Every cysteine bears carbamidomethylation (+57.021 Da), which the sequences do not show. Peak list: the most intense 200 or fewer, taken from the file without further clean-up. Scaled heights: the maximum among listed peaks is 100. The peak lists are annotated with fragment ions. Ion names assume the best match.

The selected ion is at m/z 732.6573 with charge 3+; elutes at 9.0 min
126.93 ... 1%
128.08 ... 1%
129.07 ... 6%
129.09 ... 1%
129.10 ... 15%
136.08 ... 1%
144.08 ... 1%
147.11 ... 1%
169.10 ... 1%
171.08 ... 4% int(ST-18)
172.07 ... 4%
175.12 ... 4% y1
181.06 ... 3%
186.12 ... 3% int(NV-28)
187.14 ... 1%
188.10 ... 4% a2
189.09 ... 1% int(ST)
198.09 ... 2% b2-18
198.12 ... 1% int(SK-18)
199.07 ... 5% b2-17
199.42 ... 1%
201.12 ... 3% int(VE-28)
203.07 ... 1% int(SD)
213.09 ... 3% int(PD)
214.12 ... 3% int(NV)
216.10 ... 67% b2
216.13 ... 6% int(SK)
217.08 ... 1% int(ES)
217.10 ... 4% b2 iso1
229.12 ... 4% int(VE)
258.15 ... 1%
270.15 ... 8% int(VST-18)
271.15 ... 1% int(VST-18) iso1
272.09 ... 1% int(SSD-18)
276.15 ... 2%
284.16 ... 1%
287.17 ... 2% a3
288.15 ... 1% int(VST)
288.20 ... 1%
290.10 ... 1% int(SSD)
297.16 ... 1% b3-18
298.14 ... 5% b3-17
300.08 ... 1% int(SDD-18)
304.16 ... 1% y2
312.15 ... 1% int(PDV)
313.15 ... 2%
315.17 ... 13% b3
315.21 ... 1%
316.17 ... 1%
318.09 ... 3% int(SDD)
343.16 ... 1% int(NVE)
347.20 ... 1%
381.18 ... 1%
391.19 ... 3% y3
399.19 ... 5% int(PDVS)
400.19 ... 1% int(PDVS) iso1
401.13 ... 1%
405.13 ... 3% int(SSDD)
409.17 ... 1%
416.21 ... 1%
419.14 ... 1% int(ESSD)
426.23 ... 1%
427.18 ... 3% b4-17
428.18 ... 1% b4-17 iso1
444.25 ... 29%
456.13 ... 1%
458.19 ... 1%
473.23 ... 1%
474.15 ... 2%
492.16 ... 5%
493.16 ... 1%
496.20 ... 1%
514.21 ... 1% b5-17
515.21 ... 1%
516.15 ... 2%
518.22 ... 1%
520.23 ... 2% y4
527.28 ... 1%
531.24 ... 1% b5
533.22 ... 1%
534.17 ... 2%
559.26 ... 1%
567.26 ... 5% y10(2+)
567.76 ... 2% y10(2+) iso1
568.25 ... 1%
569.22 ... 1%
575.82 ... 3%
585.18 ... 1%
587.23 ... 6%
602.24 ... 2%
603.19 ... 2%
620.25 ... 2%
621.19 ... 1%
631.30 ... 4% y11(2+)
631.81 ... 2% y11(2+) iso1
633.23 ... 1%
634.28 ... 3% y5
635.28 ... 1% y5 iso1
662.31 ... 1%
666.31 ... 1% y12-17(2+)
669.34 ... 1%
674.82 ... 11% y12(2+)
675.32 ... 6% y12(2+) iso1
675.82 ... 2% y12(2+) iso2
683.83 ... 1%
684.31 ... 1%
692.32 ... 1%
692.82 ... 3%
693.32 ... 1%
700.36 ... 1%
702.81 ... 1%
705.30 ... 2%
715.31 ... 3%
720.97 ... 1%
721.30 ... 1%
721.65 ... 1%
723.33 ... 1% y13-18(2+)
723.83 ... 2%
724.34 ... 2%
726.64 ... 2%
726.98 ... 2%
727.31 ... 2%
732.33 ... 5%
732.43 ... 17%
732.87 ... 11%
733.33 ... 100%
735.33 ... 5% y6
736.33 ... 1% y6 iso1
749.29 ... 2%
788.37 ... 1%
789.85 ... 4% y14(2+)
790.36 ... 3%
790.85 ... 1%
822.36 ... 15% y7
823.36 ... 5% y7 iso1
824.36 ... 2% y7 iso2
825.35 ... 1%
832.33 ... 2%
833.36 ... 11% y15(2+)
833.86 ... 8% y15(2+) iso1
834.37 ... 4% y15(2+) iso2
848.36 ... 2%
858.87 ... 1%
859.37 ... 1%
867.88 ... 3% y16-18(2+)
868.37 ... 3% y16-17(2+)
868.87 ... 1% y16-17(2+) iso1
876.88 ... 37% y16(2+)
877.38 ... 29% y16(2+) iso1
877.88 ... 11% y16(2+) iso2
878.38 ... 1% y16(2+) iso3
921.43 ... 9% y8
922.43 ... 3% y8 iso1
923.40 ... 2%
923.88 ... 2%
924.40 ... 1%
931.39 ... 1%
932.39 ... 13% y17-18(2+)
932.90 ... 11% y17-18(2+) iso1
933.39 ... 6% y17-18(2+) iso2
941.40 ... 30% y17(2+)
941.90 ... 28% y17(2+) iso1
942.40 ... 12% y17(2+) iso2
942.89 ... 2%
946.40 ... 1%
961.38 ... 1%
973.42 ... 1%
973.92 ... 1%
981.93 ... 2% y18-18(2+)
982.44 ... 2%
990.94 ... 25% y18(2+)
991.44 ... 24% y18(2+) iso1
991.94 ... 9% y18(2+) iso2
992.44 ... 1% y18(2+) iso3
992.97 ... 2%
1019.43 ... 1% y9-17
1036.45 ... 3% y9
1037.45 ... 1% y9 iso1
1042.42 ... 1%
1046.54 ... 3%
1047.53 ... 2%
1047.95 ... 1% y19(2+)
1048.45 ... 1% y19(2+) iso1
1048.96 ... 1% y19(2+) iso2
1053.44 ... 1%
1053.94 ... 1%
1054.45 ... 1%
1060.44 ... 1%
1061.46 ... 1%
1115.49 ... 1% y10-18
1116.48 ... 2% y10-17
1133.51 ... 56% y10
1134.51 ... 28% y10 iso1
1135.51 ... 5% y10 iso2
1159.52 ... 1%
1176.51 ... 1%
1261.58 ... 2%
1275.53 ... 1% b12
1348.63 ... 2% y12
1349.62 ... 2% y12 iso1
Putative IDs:
  TNVESSDDSKPDVSTNESER | 99%
Chemical formula: C85H138N26O42; Theoretical neutral mass: 2194.9462 Da; Error: +1.8 ppm; Matched intensity: 67%; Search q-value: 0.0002; Measured neutral mass: 2194.950 Da; Order taken from the database: none

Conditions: Digestion of the proteins employed trypsin. Fragmentation technique: HCD.